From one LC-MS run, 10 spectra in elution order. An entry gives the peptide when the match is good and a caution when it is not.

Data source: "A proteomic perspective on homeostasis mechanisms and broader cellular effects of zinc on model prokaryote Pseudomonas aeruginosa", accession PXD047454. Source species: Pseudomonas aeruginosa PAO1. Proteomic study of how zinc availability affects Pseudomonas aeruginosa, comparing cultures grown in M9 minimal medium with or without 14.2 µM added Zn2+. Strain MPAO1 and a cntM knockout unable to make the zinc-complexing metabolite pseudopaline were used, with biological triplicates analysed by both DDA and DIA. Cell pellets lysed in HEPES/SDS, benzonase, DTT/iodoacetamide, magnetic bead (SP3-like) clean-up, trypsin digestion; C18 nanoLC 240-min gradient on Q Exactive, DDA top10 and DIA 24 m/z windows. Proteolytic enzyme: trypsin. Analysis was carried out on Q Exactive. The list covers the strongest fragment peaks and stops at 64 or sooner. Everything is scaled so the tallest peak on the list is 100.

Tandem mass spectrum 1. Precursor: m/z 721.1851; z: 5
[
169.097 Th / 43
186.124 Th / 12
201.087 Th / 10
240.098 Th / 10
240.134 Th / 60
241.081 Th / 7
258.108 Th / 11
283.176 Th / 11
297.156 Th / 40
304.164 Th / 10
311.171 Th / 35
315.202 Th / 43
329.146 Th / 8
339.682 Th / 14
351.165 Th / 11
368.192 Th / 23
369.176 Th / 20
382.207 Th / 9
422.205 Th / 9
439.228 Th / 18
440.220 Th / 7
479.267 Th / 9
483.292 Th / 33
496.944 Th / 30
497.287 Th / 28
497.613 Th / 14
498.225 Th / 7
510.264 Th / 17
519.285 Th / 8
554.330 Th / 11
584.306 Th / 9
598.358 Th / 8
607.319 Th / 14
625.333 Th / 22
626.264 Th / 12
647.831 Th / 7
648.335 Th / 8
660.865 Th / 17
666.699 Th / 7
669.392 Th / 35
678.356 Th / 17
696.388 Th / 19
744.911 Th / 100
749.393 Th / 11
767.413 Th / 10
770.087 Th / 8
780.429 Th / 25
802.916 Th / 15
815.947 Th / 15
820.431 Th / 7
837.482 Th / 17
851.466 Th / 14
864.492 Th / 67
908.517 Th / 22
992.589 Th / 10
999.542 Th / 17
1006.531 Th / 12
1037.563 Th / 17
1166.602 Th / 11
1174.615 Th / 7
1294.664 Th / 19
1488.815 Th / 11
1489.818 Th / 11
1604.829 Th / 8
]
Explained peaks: int. AP at 169.10, int. AE at 201.09, int. EQ-H2O at 240.10, int. AAP at 240.13, int. EQ at 258.11, int. QPA at 297.16, int. AAPA at 311.17, y3 at 315.20, int. AEQ at 329.15, int. QPAA at 368.19, int. PAAE at 369.18, int. PAAAA at 382.21, int. PAQAA at 439.23, y5 at 483.29, y16+++ at 496.94, int. PAQAAA at 510.26, b11++ at 519.29, y6 at 554.33, b6 at 598.36, int. PAAEQK at 625.33, b13++ at 647.83, b13++ M+1 at 648.34, y14++ at 660.87, y22+++ at 666.70, b7 at 669.39, y15++ at 696.39, y16++ at 744.91, y26+++ at 770.09, y17++ at 780.43, b17++ at 802.92, y18++ at 815.95, b9 at 837.48, y19++ at 851.47, y10 at 864.49, b10 at 908.52, y11 at 992.59, y22++ at 999.54, b11 at 1037.56, b12 at 1166.60, b13 at 1294.66, y16 at 1488.82, y16 M+1 at 1489.82, b17 at 1604.83
Top candidate: LKVEGAAPAAEEQPAAAPAQAAAPAAEQKPAAAAPAPAK (confidence 99%)
Calculated mass: 3600.8900 Da; Error: -0.2 ppm; Species: Pseudomonas aeruginosa; Measured neutral mass: 3600.889 Da

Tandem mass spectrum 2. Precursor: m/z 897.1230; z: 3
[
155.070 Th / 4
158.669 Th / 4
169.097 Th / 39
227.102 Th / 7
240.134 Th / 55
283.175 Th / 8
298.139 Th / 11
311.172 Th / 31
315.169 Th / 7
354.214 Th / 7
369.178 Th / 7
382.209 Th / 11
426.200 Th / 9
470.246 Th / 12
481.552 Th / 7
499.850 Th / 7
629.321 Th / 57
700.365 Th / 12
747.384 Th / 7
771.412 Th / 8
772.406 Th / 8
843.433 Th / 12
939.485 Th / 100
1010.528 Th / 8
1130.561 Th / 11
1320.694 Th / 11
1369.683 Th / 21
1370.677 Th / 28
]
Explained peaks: b2-NH3 at 169.10, int. PE at 227.10, int. PAA at 240.13, int. PEA at 298.14, int. AAPA at 311.17, y6++ at 315.17, int. GDVP at 369.18, int. PAAAA at 382.21, int. PAEQ at 426.20, y10++ at 470.25, y6 at 629.32, y7 at 700.37, y8 at 771.41, y10 at 939.49, y11 at 1010.53, b12 at 1130.56, y15 at 1320.69, b15 at 1369.68, b15 M+1 at 1370.68
Top candidate: GKFGDVPEAAGTPAAPAAAAPAAAPAEQGK (confidence 60%)
Measured neutral mass: 2688.347 Da

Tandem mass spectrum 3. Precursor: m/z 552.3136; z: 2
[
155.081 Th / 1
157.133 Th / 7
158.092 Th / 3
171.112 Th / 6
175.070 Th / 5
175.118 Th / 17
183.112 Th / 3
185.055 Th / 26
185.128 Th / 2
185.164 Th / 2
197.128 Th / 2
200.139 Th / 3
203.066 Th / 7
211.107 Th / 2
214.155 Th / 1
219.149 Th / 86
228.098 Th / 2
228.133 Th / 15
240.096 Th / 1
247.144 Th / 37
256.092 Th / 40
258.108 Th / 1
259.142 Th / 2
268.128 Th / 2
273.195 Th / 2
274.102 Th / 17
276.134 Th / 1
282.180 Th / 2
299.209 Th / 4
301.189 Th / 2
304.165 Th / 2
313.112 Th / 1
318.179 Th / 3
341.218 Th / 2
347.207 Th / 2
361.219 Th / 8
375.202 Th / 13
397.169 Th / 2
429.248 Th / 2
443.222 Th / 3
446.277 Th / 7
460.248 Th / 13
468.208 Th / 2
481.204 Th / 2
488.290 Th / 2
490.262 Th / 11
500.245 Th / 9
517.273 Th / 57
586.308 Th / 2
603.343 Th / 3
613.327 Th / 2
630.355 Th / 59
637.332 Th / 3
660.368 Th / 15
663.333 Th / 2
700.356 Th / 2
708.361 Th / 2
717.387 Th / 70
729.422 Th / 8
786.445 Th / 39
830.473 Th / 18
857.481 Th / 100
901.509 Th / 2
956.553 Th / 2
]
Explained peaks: int. GP at 155.08, y1-NH3 at 158.09, int. VA at 171.11, y1 at 175.12, a2 at 219.15, int. VAG at 228.13, b2 at 247.14, y5++ at 259.14, b3 at 318.18, int. AGVL at 341.22, a4 at 347.21, b4 at 375.20, y9++ at 429.25, y4-NH3 at 443.22, y4 at 460.25, y5-NH3 at 500.25, y5 at 517.27, y6-NH3 at 613.33, y6 at 630.36, y7 at 729.42, y8 at 786.45, y9 at 857.48, y10 at 956.55
Top candidate: FVAGVLGPTSR (confidence 99%)
Calculated mass: 1102.6135 Da; Error: -0.8 ppm; Species: Pseudomonas aeruginosa; Measured neutral mass: 1102.613 Da
Likely interfering peptide: DSALGGIESVR, 2+, precursor 552.29. Ions: b2 at 203.07, b3 at 274.10, y3 at 361.22, y4 at 490.26, y5 at 603.34, y6 at 660.37, y7 at 717.39, y8 at 830.47, y9 at 901.51

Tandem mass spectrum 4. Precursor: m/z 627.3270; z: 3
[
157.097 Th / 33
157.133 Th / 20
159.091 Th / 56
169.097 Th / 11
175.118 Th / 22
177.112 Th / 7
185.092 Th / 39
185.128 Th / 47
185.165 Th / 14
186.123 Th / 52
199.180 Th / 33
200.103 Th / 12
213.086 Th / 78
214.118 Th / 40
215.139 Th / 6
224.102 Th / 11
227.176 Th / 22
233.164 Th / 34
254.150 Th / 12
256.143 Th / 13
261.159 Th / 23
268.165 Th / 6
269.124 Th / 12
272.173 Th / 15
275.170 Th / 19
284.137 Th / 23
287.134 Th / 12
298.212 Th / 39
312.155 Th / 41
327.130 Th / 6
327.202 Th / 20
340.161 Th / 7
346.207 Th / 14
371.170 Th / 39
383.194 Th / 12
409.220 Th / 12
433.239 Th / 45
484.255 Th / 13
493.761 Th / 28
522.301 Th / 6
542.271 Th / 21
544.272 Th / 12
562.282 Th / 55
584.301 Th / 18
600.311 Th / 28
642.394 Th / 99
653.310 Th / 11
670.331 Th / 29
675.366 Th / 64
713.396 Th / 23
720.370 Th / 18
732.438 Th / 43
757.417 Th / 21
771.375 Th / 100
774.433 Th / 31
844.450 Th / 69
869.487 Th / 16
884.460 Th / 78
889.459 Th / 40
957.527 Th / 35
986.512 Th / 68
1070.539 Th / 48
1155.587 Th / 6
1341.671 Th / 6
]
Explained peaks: int. AGA at 200.10, a2 at 233.16, b2 at 261.16, int. QGT-H2O at 269.12, y3 at 275.17, int. QGT at 287.13, int. PDV at 312.16, y4 at 346.21, y5 at 433.24, y10++ at 493.76, y6-H2O at 544.27, y6 at 562.28, b6-H2O at 600.31, y7 at 675.37, b7-H2O at 713.40, y8 at 774.43, y9 at 889.46, y10 at 986.51
Top candidate: FLAQGTIYPDVIESAGAK (confidence 90%)
Calculated mass: 1878.9727 Da; Error: -7.2 ppm; Species: Pseudomonas aeruginosa; Measured neutral mass: 1878.959 Da
Likely interfering peptide: LALLSDPVALSR, 2+, precursor 627.87. Ions: y1 at 175.12, b2 at 185.13, b3 at 298.21, y6 at 642.39, y7 at 757.42, y8 at 844.45

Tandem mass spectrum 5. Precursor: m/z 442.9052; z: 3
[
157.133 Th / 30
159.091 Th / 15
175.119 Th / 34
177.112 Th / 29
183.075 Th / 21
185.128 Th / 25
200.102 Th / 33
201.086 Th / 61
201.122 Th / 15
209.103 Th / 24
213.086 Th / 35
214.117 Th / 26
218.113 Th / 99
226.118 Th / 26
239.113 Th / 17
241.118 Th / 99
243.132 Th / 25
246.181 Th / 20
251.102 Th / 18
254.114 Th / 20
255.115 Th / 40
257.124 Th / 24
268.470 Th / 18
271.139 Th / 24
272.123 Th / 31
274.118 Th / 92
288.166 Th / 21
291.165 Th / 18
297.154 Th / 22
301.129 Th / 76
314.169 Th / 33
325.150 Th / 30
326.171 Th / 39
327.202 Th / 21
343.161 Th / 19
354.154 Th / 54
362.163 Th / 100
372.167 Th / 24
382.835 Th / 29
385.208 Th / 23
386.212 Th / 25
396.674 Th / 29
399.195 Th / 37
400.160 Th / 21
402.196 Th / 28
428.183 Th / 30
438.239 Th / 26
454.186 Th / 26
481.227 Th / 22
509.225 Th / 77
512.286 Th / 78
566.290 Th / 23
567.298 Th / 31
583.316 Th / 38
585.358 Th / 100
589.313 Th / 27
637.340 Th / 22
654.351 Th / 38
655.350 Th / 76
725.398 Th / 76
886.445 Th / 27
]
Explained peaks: y2-H2O at 200.10, y2-NH3 at 201.09, int. AAA at 214.12, y2 at 218.11, b3-NH3 at 254.11, b3 at 271.14, y3-NH3 at 272.12, int. AIE at 314.17, int. LAAA at 327.20, y4-NH3 at 343.16, int. AAIE at 385.21, b4 at 399.20, b5 at 512.29, b6-NH3 at 566.29, b6 at 583.32, b7-NH3 at 637.34, b7 at 654.35, y7-H2O at 655.35, b8 at 725.40
Top candidate: AAQQLAAAIEAAAQ (confidence 99%)
Calculated mass: 1325.6939 Da; Error: -0.1 ppm; Species: Pseudomonas aeruginosa; Measured neutral mass: 1325.694 Da

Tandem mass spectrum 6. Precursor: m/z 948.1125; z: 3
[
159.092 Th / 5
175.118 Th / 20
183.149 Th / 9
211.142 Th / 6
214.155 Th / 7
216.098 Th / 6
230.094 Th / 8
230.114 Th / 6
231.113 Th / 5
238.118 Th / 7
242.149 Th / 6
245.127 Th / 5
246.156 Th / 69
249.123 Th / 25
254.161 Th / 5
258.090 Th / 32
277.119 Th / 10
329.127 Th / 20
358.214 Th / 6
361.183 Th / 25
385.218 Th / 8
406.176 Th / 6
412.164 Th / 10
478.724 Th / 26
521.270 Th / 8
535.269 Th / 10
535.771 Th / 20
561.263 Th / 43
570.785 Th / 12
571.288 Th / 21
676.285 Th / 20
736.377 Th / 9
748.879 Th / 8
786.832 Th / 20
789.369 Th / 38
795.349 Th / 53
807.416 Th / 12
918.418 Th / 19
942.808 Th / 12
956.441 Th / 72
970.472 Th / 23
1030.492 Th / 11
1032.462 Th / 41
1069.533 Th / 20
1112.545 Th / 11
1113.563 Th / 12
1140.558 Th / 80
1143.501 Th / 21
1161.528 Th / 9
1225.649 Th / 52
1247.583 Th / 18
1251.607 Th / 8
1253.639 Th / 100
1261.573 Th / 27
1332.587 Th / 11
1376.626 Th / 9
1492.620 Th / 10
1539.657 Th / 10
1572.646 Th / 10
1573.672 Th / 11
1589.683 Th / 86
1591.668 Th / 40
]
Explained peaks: imm. W at 159.09, y1 at 175.12, int. LP-CO at 183.15, int. LP at 211.14, int. PC(+57.02)-CO at 230.09, int. TQ at 230.11, int. GLA at 242.15, y2 at 246.16, b2 at 254.16, int. PC(+57.02) at 258.09, int. PC(+57.02)A at 329.13, y3 at 361.18, b8++ at 478.72, b9++ at 535.27, y5 at 561.26, b10++ at 570.79, y6 at 676.29, y14-NH3++ at 786.83, y7 at 789.37, y14++ at 795.35, y8 at 918.42, b8 at 956.44, y9 at 1032.46, b9 at 1069.53, b10 at 1140.56, y10-NH3 at 1143.50, a11 at 1225.65, b11 at 1253.64, y11 at 1261.57, y12 at 1332.59, y13 at 1492.62, y14-NH3 at 1572.65, y14 at 1589.68
Top candidate: RPWGLAC(+57.02)DIALPC(+57.02)ATQNELDAEDAR (confidence 99%)
Calculated mass: 2841.3174 Da; Error: -0.6 ppm; Species: Pseudomonas aeruginosa; Measured neutral mass: 2841.316 Da

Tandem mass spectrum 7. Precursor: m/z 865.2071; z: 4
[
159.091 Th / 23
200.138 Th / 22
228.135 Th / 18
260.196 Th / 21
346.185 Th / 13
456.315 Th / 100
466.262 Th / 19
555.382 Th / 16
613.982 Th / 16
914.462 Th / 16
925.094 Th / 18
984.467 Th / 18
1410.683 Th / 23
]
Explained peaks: a2 at 200.14, b2 at 228.14, y2 at 260.20, y4 at 456.32, y5 at 555.38
Top candidate: NIVHGINHTDIGADDKIISAASC(+57.02)TTNAIVPVLK (confidence 60%)
Measured neutral mass: 3456.799 Da

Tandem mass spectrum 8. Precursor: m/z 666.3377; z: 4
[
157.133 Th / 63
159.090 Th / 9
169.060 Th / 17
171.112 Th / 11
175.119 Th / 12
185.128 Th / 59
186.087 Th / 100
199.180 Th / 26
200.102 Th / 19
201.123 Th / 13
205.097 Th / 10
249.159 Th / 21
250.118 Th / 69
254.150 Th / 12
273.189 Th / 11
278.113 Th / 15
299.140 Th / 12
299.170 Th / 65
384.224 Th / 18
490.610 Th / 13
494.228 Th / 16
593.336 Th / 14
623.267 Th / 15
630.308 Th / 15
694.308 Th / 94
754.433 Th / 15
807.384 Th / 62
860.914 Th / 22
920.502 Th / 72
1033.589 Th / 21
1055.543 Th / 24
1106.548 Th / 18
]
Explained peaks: a2 at 157.13, b2 at 185.13, int. AQV at 299.17, b4 at 384.22, y4 at 494.23, y5 at 623.27, y6-CH4SO at 630.31, y6 at 694.31, y7 at 807.38
Top candidate: AIAQVGTISANSDESIGQIIAEAM(+15.99)EK (confidence 90%)
Calculated mass: 2661.3167 Da; Error: +1.9 ppm; Species: Pseudomonas aeruginosa; Measured neutral mass: 2661.322 Da

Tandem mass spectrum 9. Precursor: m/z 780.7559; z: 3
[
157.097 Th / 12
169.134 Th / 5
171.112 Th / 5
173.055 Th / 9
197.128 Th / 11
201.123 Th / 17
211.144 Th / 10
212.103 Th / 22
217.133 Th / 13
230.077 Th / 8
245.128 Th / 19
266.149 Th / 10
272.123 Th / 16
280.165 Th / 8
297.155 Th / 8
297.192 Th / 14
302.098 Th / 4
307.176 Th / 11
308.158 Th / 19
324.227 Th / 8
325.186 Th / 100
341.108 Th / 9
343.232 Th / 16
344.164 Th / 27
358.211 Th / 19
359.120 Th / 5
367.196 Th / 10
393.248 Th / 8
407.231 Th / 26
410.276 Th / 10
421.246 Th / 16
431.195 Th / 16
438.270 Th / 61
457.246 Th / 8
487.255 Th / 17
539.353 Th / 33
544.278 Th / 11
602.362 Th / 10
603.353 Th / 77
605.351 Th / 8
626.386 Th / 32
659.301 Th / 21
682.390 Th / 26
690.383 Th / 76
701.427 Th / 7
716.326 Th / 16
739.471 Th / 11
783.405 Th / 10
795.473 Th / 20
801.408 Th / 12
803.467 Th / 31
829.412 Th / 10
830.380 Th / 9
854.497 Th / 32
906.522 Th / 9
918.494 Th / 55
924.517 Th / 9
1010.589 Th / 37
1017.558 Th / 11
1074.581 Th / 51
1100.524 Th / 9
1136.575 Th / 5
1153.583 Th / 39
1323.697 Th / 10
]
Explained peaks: int. GV at 157.10, int. PV-CO at 169.13, int. GI at 171.11, int. GD at 173.06, int. PV at 197.13, int. IS at 201.12, int. PI at 211.14, b2 at 212.10, int. PF-CO at 217.13, int. GDG at 230.08, int. PF at 245.13, int. GVD at 272.12, a3 at 297.19, int. EGD at 302.10, b3-H2O at 307.18, b3-NH3 at 308.16, int. PII at 324.23, b3 at 325.19, y3-CH4SO at 343.23, int. PVM(+15.99) at 344.16, int. IPF at 358.21, int. EGDG at 359.12, y3 at 407.23, a4 at 410.28, b4-NH3 at 421.25, int. SPVM(+15.99) at 431.20, b4 at 438.27, int. PVM(+15.99)I at 457.25, int. PFIE at 487.26, y5-CH4SO at 539.35, int. PFIEG at 544.28, y5 at 603.35, y6-CH4SO at 626.39, int. PFIEGD at 659.30, b6 at 682.39, y6 at 690.38, y7-CH4SO at 739.47, b7 at 795.47, y7 at 803.47, y8-CH4SO at 854.50, y8 at 918.49, b8 at 924.52, y10-CH4SO at 1010.59, y9 at 1017.56, y10 at 1074.58, b11 at 1153.58, b13 at 1323.70
Top candidate: NPIIPFIEGDGIGVDISPVM(+15.99)IK (confidence 99%)
Calculated mass: 2339.2447 Da; Error: +0.5 ppm; Species: Pseudomonas aeruginosa; Measured neutral mass: 2339.246 Da

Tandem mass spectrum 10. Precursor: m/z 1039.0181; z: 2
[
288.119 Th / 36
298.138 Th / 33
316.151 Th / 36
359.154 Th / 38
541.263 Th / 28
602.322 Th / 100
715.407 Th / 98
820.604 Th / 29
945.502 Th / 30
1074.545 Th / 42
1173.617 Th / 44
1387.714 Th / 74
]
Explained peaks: int. TDA at 288.12, b3-H2O at 298.14, b3 at 316.15, int. TDAA at 359.15, b6-H2O at 541.26, y6 at 602.32, y7 at 715.41, y9 at 945.50, y10 at 1074.55, y11 at 1173.62, y13 at 1387.71
Top candidate: VTDAATMDVVEMVLGGQVNK (confidence 90%)
Calculated mass: 2076.0231 Da; Error: -0.7 ppm; Species: Pseudomonas aeruginosa; Measured neutral mass: 2076.022 Da